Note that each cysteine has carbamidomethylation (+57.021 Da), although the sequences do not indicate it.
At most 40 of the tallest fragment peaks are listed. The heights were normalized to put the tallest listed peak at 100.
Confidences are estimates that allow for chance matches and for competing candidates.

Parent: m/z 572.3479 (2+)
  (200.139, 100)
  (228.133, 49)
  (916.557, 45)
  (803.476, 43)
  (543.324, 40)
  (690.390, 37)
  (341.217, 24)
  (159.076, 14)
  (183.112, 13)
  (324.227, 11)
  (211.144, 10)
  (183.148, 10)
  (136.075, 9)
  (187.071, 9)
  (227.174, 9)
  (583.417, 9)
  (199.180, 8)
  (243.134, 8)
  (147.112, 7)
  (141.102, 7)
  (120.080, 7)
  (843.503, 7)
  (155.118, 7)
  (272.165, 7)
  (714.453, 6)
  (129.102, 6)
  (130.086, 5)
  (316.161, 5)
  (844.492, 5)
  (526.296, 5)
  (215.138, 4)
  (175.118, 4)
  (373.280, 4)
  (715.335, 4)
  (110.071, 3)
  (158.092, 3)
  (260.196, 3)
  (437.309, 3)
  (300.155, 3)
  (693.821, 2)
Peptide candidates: {"NIIIFPITGR": 0.99}
PTMs: none | Chemical formula: C54H90N14O13 | Calculated mass: 1142.6812 Da | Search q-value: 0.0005
Marked peaks:
  175.12 y1
  543.32 y5
  272.17 y5++
  690.39 y6
  803.48 y7
  916.56 y8
  228.13 b2
  341.22 b3
  158.09 y1-NH3
  316.16 y3-NH3
  526.30 y5-NH3
  200.14 a2
  159.08 internal TG
  183.15 internal PI-CO
  199.18 internal II-CO
  211.14 internal PI
  215.14 internal IT
  227.17 internal II
  120.08 imm F

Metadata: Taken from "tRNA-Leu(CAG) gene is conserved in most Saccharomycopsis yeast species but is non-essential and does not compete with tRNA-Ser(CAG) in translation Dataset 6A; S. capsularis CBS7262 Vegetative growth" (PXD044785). Sample species: Saccharomycopsis capsularis. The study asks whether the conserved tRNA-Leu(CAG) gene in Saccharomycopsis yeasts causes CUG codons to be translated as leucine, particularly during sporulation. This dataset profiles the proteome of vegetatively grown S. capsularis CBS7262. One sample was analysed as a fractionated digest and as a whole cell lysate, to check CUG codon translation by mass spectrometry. Sample conditions: strain: CBS7262; material: cells; time: vegetative growth, 3 days; medium: YPD agar. Proteins were proteolysed with trypsin. Acquisition instrument: Q Exactive. Fragment m/z values are singly charged equivalents where a charge could be assigned, and as recorded otherwise.